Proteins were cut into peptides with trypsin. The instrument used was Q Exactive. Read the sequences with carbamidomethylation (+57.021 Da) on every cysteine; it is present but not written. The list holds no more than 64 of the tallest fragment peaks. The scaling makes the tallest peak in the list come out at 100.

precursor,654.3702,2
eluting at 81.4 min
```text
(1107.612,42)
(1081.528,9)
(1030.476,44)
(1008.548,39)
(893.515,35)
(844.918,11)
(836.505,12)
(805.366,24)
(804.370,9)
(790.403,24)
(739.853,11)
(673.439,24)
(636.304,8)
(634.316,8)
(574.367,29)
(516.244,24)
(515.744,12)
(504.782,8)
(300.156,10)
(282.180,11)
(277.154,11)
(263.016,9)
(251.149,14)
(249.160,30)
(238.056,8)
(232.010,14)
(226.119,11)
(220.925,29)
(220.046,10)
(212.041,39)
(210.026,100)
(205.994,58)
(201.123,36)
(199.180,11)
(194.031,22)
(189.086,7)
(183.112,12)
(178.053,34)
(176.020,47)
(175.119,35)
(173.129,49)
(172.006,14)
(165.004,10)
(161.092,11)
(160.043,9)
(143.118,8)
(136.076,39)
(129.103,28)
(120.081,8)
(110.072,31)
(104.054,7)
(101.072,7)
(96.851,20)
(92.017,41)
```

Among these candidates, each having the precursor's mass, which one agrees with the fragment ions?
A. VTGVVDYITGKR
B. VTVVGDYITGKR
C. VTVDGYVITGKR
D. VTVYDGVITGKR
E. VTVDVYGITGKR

Pick C, VTVDGYVITGKR.

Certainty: very strong
Explained peaks:
m/z 173.129: a2
m/z 1107.612: y10
m/z 1008.548: y9
m/z 136.076: Y immonium
m/z 201.123: b2
m/z 893.515: y8
m/z 175.119: y1
m/z 574.367: y5
m/z 673.439: y6
m/z 836.505: y7
m/z 183.112: b2-H2O
m/z 282.180: b3-H2O
m/z 504.782: y9(2+)